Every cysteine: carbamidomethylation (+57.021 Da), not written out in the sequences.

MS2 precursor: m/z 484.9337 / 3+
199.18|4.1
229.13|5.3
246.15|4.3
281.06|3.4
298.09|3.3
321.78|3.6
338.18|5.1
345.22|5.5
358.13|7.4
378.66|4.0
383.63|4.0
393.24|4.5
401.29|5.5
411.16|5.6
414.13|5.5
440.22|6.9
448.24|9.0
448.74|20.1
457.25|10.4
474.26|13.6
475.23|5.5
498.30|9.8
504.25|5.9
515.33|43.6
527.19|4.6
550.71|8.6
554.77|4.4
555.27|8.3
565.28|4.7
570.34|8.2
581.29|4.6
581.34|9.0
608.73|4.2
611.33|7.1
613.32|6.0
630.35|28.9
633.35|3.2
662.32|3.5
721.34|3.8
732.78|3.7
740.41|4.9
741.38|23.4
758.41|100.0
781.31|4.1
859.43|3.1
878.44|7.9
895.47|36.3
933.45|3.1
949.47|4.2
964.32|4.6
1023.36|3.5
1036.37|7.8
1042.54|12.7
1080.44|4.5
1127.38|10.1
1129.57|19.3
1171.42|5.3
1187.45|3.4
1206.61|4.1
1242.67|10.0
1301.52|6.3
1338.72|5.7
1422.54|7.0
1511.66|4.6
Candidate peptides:
* PLLSFHQDNILR (confidence 0.99)
Formula: C66H105N19O18
Monoisotopic mass: 1451.7885 Da
Backbone bonds with an ion: 7 of 11
From protein: Calicin (Ccin, Q8CDE2)
Location: 469-480
Protein's organism: Mus musculus
Neutral mass: 1451.779 Da
Order not fixed by the main ion series: P1-L3, I10-R12
Labelled peaks: 758.41 -> y6+, 515.33 -> y4+, 895.47 -> y7+, 630.35 -> y5+, 1129.57 -> y9+, 1042.54 -> y8+, 498.30 -> y4-NH3+, 448.24 -> y7++, 878.44 -> y7-NH3+, 613.32 -> y5-NH3+, 1338.72 -> y11-NH3+, 401.29 -> y3+

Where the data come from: The analysed material came from Mus musculus. The sample: material: sperm from caudal epididymis; time: 8 weeks old; multiplexed genotypes: Tmem232 knockout and wild type. Proteins were subjected to digestion with trypsin. Which instrument? timsTOF Pro. Processing: isotope clusters collapsed and converted to charge 1; other peaks left as measured.